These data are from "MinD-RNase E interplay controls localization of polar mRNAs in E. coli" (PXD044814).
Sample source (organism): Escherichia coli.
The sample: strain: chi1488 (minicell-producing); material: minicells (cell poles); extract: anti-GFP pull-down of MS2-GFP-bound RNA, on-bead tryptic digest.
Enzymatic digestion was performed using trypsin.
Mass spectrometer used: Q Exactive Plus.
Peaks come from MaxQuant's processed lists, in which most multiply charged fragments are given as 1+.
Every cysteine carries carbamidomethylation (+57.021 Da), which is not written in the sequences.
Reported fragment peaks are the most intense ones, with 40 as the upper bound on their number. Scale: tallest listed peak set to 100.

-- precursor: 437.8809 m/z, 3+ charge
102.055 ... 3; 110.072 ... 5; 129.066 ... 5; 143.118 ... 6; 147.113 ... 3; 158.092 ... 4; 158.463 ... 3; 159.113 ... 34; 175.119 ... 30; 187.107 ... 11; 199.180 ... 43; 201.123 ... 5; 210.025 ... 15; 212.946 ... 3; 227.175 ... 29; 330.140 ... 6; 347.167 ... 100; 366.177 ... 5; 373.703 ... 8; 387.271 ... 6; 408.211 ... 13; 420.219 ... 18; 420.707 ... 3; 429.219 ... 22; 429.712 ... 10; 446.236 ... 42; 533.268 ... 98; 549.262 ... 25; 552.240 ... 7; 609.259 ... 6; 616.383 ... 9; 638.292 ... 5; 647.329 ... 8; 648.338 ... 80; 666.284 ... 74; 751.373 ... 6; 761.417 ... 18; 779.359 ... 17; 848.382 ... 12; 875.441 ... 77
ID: EVHDAGGISVGDR
P(correct): 99%
Other candidates: none
Elemental formula: C53H86N18O21
Theoretical neutral mass: 1310.6215 Da
Mass error: -0.5 ppm
Share of listed intensity explained: 52%
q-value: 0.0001
From protein: Peptidoglycan D,D-transpeptidase FtsI (ftsI, P0AD69)
Position in protein: 97-109
Species: Escherichia coli
Neutral mass: 1310.621 Da
Labelled peaks: 175.119 [y1] | 347.167 [y3] | 446.236 [y4] | 533.268 [y5] | 366.177 [b3] | 552.240 [b5] | 609.259 [b6] | 666.284 [b7] | 158.092 [y1-NH3] | 330.140 [y3-NH3] | 848.382 [b9-H2O] | 102.055 [a1] | 201.123 [a2] | 638.292 [a7] | 129.066 [internal AG] | 159.113 [internal SV-CO] | 187.107 [internal SV] | 110.072 [immonium H]